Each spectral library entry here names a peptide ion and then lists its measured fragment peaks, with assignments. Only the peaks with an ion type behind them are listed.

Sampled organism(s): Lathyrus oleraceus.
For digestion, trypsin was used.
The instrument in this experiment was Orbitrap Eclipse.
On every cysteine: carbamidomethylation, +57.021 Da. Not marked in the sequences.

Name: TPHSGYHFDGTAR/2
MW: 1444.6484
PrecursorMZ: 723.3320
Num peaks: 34
110.071 13 H immonium
171.113 4 a_2
175.119 4 y_1
197.103 1 internal-HS-CO
199.108 2 b_2
225.098 11 internal-HS
235.119 4 internal-PH
246.156 1 y_2
282.119 1 internal-HSG
318.157 7 b_3-H2O
336.167 6 b_3
402.194 2 y_7^2
404.226 22 y_4
423.199 2 b_4
445.184 4 internal-HSGY
512.237 2 y_9^2
519.253 4 y_5
555.753 14 y_10^2
615.278 36 y_11-H2O^2
615.770 2 y_11-NH3^2
624.283 100 y_11^2
625.273 1 b_6-H2O
643.283 1 b_6
663.804 3 y_12-H2O^2
666.321 9 y_6
672.809 14 y_12^2
714.328 20 precursor-H2O^2
803.380 15 y_7
966.443 6 y_8
1023.464 25 y_9
1042.441 2 b_9
1092.484 4 y_10-H2O
1110.497 35 y_10
1247.555 9 y_11
Conf.: 99%